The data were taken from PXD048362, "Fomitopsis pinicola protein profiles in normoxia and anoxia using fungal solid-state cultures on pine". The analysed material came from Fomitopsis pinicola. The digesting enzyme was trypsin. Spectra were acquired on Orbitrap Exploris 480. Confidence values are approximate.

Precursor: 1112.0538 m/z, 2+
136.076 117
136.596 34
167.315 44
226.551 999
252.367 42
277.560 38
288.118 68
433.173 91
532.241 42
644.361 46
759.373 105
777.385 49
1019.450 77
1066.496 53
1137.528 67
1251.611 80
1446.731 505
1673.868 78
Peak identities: {"y6": 644.36, "y7 +D": 759.37, "y9 +FC(cam)": 1066.50, "y10 +A": 1137.53, "y13 +PVI": 1446.73, "y15 +NI": 1673.87, "b3 +EAS": 288.12, "b7": 777.39, "b4-H2O": 433.17, "b5-H2O": 532.24, "immonium Y": 136.08}
Top hit: EASYVNIPVIAFC(cam)DTDAPLK
Posterior probability: 90%
Modifications: carbamidomethylation on C13 | Chemical formula: C100H155N23O32S | Precursor mass error: +0.1 ppm | Intensity explained: 48% | Bonds covered: 7 of 19 | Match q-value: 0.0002